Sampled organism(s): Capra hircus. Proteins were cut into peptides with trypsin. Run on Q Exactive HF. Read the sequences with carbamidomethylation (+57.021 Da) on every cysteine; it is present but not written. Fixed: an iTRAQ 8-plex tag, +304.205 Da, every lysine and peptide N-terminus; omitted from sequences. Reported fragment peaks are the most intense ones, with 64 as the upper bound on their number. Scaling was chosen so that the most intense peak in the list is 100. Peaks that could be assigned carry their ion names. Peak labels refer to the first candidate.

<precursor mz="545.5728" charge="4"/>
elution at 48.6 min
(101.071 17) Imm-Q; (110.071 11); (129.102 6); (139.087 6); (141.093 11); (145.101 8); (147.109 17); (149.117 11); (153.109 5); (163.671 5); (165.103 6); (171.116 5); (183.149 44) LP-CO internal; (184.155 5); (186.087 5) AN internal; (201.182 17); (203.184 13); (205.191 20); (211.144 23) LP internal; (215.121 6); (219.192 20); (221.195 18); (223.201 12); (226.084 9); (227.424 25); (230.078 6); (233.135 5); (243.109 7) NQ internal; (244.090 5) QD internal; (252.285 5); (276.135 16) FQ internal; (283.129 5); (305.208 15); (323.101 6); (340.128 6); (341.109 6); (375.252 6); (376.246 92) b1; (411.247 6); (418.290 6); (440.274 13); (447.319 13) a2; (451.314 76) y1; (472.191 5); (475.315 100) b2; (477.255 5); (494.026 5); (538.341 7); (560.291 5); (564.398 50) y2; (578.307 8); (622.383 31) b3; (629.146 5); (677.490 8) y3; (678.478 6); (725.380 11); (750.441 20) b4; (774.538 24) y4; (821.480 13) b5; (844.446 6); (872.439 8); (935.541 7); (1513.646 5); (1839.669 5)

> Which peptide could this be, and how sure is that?
AVFQANQDNLPILK (99%)

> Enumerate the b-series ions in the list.
b1, b2, b3, b4 and b5.

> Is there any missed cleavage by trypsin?
Zero missed sites.